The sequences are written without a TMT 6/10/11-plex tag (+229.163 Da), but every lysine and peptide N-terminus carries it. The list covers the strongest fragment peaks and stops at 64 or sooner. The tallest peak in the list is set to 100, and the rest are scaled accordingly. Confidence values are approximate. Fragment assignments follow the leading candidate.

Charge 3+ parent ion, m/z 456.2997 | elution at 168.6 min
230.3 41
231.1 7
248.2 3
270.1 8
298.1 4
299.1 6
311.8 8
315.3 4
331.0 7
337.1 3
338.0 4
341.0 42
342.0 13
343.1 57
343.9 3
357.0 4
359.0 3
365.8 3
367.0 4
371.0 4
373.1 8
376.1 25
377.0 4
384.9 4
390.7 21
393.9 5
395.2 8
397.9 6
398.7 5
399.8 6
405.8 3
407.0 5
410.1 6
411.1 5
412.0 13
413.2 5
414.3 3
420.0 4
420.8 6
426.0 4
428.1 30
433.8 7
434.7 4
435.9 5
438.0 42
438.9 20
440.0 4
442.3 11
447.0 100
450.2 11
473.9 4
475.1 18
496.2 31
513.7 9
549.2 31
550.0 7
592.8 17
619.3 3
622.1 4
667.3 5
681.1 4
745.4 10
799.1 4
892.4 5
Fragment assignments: 376.1 is y1, 475.1 is y2, 311.8 is y3^2, 343.1 is b1, 745.4 is b5, 892.4 is b6, 447.0 is b6^2, 496.2 is b7^2, 438.0 is b6-H2O^2, 450.2 is precursor-H2O^3, 377.0 is y1 iso1
Peptide call: IFALAFVK - very likely
PTMs: only the fixed ones | Elemental formula: C63[13C]8H113N11[15N]2O13 | Monoisotopic mass: 1365.8790 Da | Error: -1.3 ppm | Share of listed intensity explained: 41% | Backbone bonds with an ion: 4 of 7 | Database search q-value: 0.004 | From protein: Dedicator of cytokinesis protein 1 (DOCK1, Q14185) | Precursor neutral mass: 1365.877 Da

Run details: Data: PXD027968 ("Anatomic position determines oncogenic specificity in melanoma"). The material is from Homo sapiens. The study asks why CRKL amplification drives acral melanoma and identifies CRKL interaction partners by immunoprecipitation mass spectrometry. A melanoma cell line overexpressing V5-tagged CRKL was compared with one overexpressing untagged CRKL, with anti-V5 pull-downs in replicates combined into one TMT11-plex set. Conditions of this sample: strain: WM3918; material: melanoma cells; genotype: CRKL overexpression; extract: anti-V5 immunoprecipitation; multiplexed groups: V5-tagged CRKL bait (6 replicates) and untagged CRKL control (5 replicates). Cleaved with trypsin. Instrument = Orbitrap Fusion Lumos; fragmentation = CID. Fragment tolerance: 0.5 m/z.